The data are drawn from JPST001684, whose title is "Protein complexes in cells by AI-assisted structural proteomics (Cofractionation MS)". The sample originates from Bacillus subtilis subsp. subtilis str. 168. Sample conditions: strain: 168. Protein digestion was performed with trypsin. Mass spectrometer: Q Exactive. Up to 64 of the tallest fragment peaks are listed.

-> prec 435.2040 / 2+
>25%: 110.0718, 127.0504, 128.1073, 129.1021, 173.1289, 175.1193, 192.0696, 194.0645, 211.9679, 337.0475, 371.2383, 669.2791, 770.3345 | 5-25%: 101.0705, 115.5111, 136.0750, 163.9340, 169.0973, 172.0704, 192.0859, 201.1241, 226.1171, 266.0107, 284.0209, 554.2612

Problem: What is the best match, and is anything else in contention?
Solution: VTDYTDR (confidence 99%)

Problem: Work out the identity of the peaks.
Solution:
- immonium Y, 136.0750
- a2, 173.1289
- y1, 175.1193
- b2, 201.1241
- y4, 554.2612
- y5, 669.2791
- y6, 770.3345

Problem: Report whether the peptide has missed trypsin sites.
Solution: No missed sites.

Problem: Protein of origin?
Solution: Beta-ketoacyl-[acyl-carrier-protein] synthase III 2 (fabHB, O07600), residues 146 to 152.